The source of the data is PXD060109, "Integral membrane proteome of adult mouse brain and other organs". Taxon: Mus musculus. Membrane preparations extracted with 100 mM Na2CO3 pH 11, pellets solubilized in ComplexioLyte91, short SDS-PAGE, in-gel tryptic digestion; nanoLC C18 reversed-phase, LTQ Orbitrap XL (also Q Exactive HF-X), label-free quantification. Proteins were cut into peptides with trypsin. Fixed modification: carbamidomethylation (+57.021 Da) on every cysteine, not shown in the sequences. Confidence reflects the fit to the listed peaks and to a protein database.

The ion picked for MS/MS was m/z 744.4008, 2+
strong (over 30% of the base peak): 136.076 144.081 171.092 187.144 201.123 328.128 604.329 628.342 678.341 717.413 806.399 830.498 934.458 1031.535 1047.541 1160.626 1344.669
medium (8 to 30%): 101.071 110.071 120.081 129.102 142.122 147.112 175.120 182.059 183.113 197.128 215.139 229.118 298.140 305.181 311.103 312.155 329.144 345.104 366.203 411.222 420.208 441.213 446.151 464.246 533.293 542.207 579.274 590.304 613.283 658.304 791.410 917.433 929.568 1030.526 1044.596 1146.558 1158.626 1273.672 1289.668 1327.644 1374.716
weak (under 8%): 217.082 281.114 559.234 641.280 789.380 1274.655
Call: ITDNDVLIAIDSAK
Confidence in the match: 0.99
Also possible: none in contention
PTMs: none
Chemical formula: C64H110N16O24
Calculated mass: 1486.7879 Da
Error: -0.6 ppm
Matched intensity: 35%
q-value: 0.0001
Observed mass: 1486.787 Da
Stretches of unproven order: S12-A13
Interpreted peaks:
y1: 147.112
y3: 305.181
y4: 420.208
y5: 533.293
y6: 604.329
y7: 717.413
y8: 830.498
y9: 929.568
y10: 1044.596
y11: 1158.626
y12: 1273.672
y13: 1374.716
b2: 215.139
b5: 559.234
b6: 658.304
y1-18: 129.102
y2-17: 201.123
b2-18: 197.128
b3-18: 312.155
b5-17: 542.207
b6-17: 641.280
a2: 187.144
internal NDV: 329.144
internal DND: 345.104
internal TDND: 446.151